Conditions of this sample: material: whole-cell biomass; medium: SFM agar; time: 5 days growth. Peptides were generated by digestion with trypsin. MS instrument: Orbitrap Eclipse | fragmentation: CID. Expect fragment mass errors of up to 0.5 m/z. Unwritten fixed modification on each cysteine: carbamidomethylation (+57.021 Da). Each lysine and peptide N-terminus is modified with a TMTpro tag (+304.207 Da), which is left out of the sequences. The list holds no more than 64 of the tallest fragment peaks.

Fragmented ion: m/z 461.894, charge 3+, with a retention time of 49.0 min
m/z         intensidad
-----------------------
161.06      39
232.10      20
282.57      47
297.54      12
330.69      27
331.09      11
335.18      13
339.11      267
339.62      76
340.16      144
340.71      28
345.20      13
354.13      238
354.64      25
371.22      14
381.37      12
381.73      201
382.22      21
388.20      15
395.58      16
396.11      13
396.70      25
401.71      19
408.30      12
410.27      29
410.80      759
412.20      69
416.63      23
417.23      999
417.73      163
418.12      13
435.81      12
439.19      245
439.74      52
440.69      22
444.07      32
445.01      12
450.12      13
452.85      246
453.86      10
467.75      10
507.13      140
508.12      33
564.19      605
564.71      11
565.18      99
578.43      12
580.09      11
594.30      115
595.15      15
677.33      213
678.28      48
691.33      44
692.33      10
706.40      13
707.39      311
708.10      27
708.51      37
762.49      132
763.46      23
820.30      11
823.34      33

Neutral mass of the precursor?
That works out to 1382.660 Da: (m/z − 1.00728) × 3.

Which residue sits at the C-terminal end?
Arginine (R).

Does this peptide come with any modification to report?
No.

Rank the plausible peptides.
CEIIGGDCR 0.99

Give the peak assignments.
282.57 (y(5)^2), 339.11 (y(6)^2), 354.13 (b(3)^2), 410.80 (b(4)^2), 439.19 (b(5)^2), 507.13 (y(4)), 508.12 (y(4) 13C), 564.19 (y(5)), 594.30 (b(2)), 595.15 (b(2) 13C), 677.33 (y(6)), 678.28 (y(6) 13C), 707.39 (b(3))